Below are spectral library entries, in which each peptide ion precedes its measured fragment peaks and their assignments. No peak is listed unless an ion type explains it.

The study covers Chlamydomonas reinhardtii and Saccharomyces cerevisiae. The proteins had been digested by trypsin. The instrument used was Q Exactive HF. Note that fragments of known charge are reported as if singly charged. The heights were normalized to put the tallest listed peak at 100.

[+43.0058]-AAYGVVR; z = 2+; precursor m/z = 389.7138
72.081	9	immonium V
87.056	18	a1
115.050	66	b1
136.076	95	immonium Y
158.093	10	a2
175.119	33	y1
186.088	28	b2
257.160	11	y2-NH3
274.185	12	y2
373.254	7	y3
430.277	100	y4
593.339	51	y5
664.373	15	y6
ID confidence: fairly high